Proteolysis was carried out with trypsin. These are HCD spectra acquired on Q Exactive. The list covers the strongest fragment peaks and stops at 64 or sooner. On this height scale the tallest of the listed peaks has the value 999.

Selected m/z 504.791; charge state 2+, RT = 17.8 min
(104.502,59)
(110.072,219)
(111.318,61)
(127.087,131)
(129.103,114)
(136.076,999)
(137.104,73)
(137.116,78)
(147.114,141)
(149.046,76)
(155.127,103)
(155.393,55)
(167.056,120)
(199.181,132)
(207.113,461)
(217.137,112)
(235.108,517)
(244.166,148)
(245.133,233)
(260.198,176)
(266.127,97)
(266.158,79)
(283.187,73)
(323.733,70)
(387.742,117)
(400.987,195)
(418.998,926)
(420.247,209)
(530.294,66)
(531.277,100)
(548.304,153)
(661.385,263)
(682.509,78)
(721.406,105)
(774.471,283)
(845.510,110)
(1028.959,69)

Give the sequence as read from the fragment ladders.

With m/z 504.791 and charge 2+, the precursor has a neutral mass of 1007.567 Da.

y ladder as read from the C-terminus, with water plus a proton (19.018) as the base:
y1 155.127: +136.109 = K(+8.01)
y2 283.187: +128.060 = Q
y3 420.247: +137.060 = H
y4 548.304: +128.057 = Q
y5 661.385: +113.081 = L/I
y6 774.471: +113.086 = L/I
y7 845.510: +71.039 = A
From the final y ion to the whole peptide (MH+): 163.06 = Y

Result: YALIQHQK[Label:13C(6)15N(2)], 1007.564 Da (calculated). These steps cannot tell L from I.

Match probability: 99%
Interpreted peaks: {"136.076": "immonium Y", "235.108": "b2", "207.113": "a2", "774.471": "y6", "661.385": "y5", "110.072": "immonium H", "420.247": "y3", "548.304": "y4", "387.742": "y6^2+", "845.510": "y7", "155.127": "y1", "531.277": "y4-NH3", "266.127": "int. QH", "266.158": "y2-NH3", "137.116": "y1-H2O", "283.187": "y2", "530.294": "y4-H2O"}